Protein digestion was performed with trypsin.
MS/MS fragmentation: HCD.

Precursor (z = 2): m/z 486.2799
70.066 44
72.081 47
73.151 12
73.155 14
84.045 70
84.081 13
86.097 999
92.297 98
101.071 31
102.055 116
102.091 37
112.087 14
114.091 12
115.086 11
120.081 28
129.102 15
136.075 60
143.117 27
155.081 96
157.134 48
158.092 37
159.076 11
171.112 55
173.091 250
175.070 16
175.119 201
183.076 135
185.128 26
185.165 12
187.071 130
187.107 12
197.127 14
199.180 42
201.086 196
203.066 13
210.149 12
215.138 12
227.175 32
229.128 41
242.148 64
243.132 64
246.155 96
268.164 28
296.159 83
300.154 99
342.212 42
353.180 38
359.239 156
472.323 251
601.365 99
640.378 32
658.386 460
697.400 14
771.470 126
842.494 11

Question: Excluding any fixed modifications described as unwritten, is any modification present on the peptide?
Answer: None to report.

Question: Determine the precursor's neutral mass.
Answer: Using (m/z − 1.00728) × 2, the mass is 970.545 Da.

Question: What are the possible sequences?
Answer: EALGELLAR - firm

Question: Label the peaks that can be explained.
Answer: 175.12 -> y1+ | 246.16 -> y2+ | 359.24 -> y3+ | 472.32 -> y4+ | 601.37 -> y5+ | 658.39 -> y6+ | 771.47 -> y7+ | 201.09 -> b2+ | 158.09 -> y1-NH3+ | 229.13 -> y2-NH3+ | 342.21 -> y3-NH3+ | 640.38 -> y6-H2O+ | 183.08 -> b2-H2O+ | 296.16 -> b3-H2O+ | 353.18 -> b4-H2O+ | 102.06 -> a1+ | 173.09 -> a2+ | 143.12 -> internal LG-CO | 157.13 -> internal AL-CO | 159.08 -> internal GE-CO | 171.11 -> internal LG | 185.13 -> internal AL | 187.07 -> internal GE | 199.18 -> internal LL-CO | 215.14 -> internal EL-CO | 227.18 -> internal LL | 242.15 -> internal ALG | 243.13 -> internal EL | 300.15 -> internal LGE | 84.05 -> Imm-E-H2O | 86.10 -> Imm-L/I | 112.09 -> Imm-R-NH3

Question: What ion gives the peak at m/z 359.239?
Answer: You are looking at y3+ at m/z 359.239, which corresponds to the last 3 residues (LAR), charge 1+.